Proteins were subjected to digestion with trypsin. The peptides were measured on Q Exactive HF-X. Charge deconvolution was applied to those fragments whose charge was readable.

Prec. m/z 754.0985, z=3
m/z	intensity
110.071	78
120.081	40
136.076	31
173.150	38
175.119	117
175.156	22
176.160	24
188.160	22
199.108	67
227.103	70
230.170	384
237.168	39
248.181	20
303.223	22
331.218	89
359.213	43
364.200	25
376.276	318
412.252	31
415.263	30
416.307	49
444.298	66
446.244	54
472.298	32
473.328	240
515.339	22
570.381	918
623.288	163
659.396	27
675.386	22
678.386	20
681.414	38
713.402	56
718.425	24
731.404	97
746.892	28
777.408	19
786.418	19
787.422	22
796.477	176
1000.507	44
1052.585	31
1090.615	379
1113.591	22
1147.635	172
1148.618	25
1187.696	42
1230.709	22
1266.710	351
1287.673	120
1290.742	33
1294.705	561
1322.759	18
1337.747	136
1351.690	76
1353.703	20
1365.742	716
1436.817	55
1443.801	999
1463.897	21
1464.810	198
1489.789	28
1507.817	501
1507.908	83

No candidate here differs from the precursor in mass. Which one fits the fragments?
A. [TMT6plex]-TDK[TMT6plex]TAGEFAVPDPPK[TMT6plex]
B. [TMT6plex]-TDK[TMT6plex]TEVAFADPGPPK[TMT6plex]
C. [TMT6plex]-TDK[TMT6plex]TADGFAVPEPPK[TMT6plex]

Option C: [TMT6plex]-TDK[TMT6plex]TADGFAVPEPPK[TMT6plex]. How many b and y ions does each candidate match? 6 for A, 6 for B and 12 for C.

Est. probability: 0.99
Assignments: y3 at 570.381, b9 at 1365.742, b8 at 1294.705, intact tag at 230.170, b6 at 1090.615, a8 at 1266.710, y1 at 376.276, y2 at 473.328, b10 at 1464.810, y5 at 796.477, b7 at 1147.635, a9 at 1337.747, b1 at 331.218, int(PE) at 227.103, int(PE-28) at 199.108, a10 at 1436.817, b2 at 446.244, imm F at 120.081, y2^2 at 237.168, y4-18 at 681.414, a1 at 303.223